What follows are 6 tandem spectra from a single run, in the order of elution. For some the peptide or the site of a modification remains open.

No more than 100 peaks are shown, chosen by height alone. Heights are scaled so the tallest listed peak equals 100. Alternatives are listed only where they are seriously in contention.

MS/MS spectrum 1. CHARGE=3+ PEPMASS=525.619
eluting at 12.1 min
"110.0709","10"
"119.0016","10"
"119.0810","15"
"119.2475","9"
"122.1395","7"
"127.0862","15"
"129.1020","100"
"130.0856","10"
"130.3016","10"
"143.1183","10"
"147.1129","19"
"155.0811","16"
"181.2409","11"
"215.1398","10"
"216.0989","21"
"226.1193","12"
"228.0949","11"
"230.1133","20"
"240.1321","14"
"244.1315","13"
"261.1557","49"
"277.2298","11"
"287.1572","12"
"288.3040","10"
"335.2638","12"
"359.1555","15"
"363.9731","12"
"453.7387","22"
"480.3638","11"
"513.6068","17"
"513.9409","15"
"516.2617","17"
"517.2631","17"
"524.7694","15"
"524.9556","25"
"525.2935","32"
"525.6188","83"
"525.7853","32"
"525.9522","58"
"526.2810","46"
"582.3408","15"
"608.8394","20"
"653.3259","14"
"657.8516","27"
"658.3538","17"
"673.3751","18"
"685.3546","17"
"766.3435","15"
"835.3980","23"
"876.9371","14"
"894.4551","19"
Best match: TQEKEQIKTLN[Deamidated]NK
Probability correct: 45%
Matched peaks: 129.1020: y1-H2O, 130.0856: y1-NH3, 147.1129: y1, 230.1133: b2, 244.1315: b4^2, 261.1557: y2, 359.1555: b3, 525.6188: prec^3, 525.9522: prec^3 isotope, 608.8394: y10^2, 657.8516: b11^2, 658.3538: b11^2 isotope, 673.3751: y11^2

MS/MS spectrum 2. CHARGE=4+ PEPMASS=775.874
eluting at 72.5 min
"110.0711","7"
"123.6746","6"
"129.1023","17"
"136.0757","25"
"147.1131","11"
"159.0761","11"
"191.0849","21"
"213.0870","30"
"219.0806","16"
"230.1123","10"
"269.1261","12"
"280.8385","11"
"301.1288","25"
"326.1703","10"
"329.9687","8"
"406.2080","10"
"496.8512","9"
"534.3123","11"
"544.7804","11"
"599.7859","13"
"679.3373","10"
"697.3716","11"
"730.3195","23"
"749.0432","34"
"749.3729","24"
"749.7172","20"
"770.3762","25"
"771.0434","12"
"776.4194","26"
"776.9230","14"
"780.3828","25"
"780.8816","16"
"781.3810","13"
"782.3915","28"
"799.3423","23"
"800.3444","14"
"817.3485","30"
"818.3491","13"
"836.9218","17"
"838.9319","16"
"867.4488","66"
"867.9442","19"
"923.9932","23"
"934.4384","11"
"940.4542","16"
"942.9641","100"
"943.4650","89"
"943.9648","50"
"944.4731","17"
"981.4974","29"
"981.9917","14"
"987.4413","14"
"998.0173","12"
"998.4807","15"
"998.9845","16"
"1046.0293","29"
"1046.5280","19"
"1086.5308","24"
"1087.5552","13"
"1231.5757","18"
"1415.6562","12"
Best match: YHGDSVASLGTQPDLGSALYQENYKQMK
Probability correct: 90%
Intensity explained: 56%; Cleavages seen: 13 of 27; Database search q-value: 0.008; Taxon: Homo sapiens
Matched peaks: 110.0711: imm(H), 129.1023: y1-H2O, 136.0757: imm(Y), 147.1131: y1, 159.0761: int AS, 213.0870: int PD, 230.1123: int TQ, 301.1288: b2, 326.1703: int PDL, 406.2080: y3, 534.3123: y4, 599.7859: b12-H2O^2, 697.3716: y5, 730.3195: b7, 780.3828: y13^2, 780.8816: y13^2 isotope, 781.3810: y13^2 2nd isotope, 799.3423: b8-H2O, 800.3444: b8-H2O isotope, 817.3485: b8, 818.3491: b8 isotope, 836.9218: y14^2, 934.4384: y16-NH3^2, 940.4542: y7, 942.9641: y16^2, 943.4650: y16^2 isotope, 943.9648: y16^2 2nd isotope, 944.4731: y16^2 3rd isotope, 987.4413: b10, 998.4807: y17-NH3^2, 998.9845: y17-NH3^2 isotope, 1231.5757: y9

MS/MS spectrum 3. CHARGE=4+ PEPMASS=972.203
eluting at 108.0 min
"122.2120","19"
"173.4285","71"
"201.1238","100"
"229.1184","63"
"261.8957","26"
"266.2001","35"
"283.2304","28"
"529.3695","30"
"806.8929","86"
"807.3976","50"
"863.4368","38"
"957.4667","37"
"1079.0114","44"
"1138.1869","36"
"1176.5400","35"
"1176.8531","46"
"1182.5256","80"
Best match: DLIDNSFNRYTFNEDEGELPEWFVQEEKQHR selected as M+1
Probability correct: 55%
Matched peaks: 201.1238: a2, 229.1184: b2, 806.8929: y12^2, 807.3976: y12^2 isotope, 863.4368: y13^2, 1176.5400: b20-H2O^2

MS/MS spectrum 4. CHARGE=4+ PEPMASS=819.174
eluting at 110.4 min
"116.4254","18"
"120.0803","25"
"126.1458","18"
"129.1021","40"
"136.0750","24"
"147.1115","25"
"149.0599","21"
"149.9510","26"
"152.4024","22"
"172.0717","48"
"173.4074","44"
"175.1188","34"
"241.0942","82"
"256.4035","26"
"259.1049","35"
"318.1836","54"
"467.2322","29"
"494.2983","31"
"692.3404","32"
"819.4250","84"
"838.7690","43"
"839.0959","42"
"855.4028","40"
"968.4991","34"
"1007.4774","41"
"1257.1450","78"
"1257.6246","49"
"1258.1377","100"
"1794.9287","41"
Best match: GNSIFGLAPMLSDTDKKPFTAILYGNGPGYK selected as M+1
Probability correct: 60%
Matched peaks: 120.0803: imm(F), 129.1021: y1-H2O, 136.0750: imm(Y), 147.1115: y1, 172.0717: b2, 241.0942: b3-H2O, 259.1049: b3, 318.1836: int IFG, 692.3404: y7, 855.4028: y8, 968.4991: y9, 1257.1450: y23^2

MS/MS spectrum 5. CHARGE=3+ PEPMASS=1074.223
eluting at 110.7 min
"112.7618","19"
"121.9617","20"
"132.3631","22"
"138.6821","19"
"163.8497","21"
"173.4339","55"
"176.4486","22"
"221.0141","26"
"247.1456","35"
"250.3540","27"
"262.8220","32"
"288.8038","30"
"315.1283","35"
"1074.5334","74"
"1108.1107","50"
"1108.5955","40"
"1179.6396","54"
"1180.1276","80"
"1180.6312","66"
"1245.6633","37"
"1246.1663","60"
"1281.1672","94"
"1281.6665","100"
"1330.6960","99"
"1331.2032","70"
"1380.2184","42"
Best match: QGEFVVAMGSPFALQN[Deamidated]TITSGIVSSAQRPAR
Probability correct: 45%
Other contenders: QGEFVVAMGSPFALQ[Deamidated]NTITSGIVSSAQRPAR [10%]
Matched peaks for the leading candidate: 247.1456: int FV, 315.1283: b3, 1108.1107: y21^2, 1245.6633: y24^2, 1246.1663: y24^2 isotope, 1281.1672: y25^2, 1281.6665: y25^2 isotope, 1330.6960: y26^2, 1331.2032: y26^2 isotope, 1380.2184: y27^2

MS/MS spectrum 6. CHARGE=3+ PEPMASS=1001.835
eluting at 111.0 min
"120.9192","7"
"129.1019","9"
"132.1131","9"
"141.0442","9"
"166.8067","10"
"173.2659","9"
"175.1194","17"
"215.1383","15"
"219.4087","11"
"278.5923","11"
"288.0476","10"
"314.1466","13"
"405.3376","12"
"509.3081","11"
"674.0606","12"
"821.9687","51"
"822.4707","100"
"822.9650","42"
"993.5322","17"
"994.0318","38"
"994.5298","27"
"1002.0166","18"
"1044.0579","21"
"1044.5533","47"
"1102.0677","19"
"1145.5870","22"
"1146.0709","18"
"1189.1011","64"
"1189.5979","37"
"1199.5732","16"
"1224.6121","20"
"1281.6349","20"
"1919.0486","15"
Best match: ELAQNASSDTPMDPVTFIQ[Deamidated]TLPSDLRR
Probability correct: 70%
Matched peaks: 175.1194: y1, 215.1383: a2, 314.1466: int AQN, 822.4707: y14^2, 822.9650: y14^2 isotope, 994.0318: y17^2, 994.5298: y17^2 isotope, 1044.5533: y18^2, 1102.0677: y19^2, 1145.5870: y20^2, 1189.1011: y21^2, 1189.5979: y21^2 isotope, 1224.6121: y22^2, 1281.6349: y23^2

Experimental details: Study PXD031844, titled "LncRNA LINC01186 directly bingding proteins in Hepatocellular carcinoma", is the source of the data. Sample: Homo sapiens. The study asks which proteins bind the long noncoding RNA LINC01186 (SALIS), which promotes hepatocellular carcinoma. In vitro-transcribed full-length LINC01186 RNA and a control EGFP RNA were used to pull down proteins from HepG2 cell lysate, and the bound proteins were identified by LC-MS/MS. Sample conditions: strain: HepG2; material: cell lysate; extract: RNA pulldown, in-gel tryptic digest. For digestion, trypsin was used. Measured on Orbitrap Fusion (HCD).